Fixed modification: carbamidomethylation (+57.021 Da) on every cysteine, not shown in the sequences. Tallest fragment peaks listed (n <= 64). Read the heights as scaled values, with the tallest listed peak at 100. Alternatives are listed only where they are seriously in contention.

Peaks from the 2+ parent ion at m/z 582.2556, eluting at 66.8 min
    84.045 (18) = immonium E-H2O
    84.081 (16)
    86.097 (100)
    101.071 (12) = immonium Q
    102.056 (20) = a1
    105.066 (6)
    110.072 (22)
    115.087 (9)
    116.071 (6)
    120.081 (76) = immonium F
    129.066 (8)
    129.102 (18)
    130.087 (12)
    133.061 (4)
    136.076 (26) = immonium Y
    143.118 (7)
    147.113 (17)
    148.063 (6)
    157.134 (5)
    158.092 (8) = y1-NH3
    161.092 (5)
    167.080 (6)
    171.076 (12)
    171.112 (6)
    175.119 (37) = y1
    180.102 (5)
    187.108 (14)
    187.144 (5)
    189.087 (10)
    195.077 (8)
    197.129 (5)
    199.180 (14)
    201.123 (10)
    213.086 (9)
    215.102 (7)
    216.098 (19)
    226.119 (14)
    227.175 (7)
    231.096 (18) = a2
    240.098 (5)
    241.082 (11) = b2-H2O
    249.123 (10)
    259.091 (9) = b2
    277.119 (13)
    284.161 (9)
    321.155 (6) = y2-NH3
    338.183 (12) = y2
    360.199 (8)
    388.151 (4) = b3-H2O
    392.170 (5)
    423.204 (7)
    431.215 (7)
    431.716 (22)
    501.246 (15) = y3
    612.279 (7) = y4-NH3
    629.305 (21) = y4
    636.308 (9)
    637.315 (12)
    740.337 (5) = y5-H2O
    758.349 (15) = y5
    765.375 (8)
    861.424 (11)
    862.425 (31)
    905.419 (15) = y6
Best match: EEFEQYYR (99%)
Mods: none; Chemical formula: C53H70N12O18; Calculated mass: 1162.4931 Da; Mass error: +3.0 ppm; Intensity explained: 38%; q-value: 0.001; Source protein: Exocyst complex component 6 (sec-15, Q18286); Location: 322-329; Organism: Caenorhabditis elegans

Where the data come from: The study's record names Caenorhabditis elegans and Homo sapiens. The proteins had been digested by trypsin. Tandem mass spectra were obtained on Q Exactive HF by means of HCD fragmentation.